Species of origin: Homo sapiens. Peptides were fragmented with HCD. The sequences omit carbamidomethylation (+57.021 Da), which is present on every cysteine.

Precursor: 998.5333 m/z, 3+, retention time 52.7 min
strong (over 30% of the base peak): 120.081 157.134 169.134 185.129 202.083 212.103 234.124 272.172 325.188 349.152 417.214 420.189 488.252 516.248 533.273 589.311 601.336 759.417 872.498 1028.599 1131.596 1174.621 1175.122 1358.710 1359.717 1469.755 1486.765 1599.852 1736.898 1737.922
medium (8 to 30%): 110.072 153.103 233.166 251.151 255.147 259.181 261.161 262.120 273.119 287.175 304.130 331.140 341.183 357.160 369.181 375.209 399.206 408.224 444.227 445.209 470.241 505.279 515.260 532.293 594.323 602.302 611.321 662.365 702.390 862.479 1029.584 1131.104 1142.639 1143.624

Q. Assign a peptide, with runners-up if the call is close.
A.
- LASNFISPNITVHLQSENGVLGLGPYPR (0.99)

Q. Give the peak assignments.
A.
  272.17 y(2)
  532.29 y(4)
  589.31 y(5)
  702.39 y(6)
  759.42 y(7)
  872.50 y(8)
  1028.60 y(10)
  1142.64 y(11)
  1358.71 y(13)
  1486.77 y(14)
  1599.85 y(15)
  1736.90 y(16)
  1131.10 y(21) 2+
  1174.62 y(22) 2+
  185.13 b(2)
  533.27 b(5)
  255.15 y(2)-NH3
  1469.76 y(14)-NH3
  369.18 b(4)-NH3
  515.26 b(5)-H2O
  516.25 b(5)-NH3
  157.13 a(2)
  505.28 a(5)
  202.08 internal SN
  212.10 internal PN
  233.17 internal FI-CO
  234.12 internal NF-CO
  251.15 internal HL
  261.16 internal FI
  262.12 internal NF
  273.12 internal ASN
  325.19 internal PNI
  331.14 internal SNF-H2O
  349.15 internal SNF
  420.19 internal ASNF
  662.37 internal PNITVH
  110.07 imm. H
  120.08 imm. F
  1131.60 y(21) 2+ isotope
  1175.12 y(22) 2+ isotope
  1359.72 y(13) isotope